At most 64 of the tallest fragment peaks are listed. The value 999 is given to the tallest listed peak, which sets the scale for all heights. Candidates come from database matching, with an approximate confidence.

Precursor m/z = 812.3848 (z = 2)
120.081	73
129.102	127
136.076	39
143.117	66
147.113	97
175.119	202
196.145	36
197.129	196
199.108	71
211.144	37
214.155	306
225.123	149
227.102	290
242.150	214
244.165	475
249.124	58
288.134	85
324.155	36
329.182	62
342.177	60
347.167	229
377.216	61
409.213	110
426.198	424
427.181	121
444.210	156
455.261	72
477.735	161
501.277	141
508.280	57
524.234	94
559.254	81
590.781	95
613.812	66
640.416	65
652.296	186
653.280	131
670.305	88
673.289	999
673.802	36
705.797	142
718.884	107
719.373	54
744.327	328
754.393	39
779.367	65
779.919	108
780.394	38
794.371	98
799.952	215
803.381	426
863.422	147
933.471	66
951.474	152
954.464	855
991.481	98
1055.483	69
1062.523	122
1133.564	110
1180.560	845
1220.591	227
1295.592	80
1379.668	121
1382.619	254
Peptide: QLSDPEPLAPGGDGDR, 0.99
Formula: C67H106N20O27
Error: +0.9 ppm
Explained intensity: 67%
Cleavages seen: 8 of 15
Neutral mass: 1622.755 Da
Order taken from the database: Q1-L2, P5-E6, P7-L8, P10-D13, G14-D15
Annotated peaks:
- y1, 175.119
- PE-CO internal, 199.108
- PL internal, 211.144
- a2, 214.155
- b2-NH3, 225.123
- PE internal, 227.102
- b2, 242.150
- PEP internal, 324.155
- b3, 329.182
- y3, 347.167
- b4-H2O, 426.198
- b4-NH3, 427.181
- b4, 444.210
- y10²⁺, 477.735
- PEPLA internal, 508.280
- b5-NH3, 524.234
- y12²⁺, 590.781
- b6-H2O, 652.296
- b6-NH3, 653.280
- b6, 670.305
- y7, 673.289
- y8, 744.327
- p-H2O²⁺, 803.381
- b8-NH3, 863.422
- b9-H2O, 933.471
- b9, 951.474
- y10, 954.464
- y12, 1180.560
- y13, 1295.592
- y14, 1382.619

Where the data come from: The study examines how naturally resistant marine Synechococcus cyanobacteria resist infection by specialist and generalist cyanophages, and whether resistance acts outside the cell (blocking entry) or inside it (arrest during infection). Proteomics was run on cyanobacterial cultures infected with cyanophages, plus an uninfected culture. Peptides were generated by digestion with trypsin. Instrument = Q Exactive; fragmentation = HCD.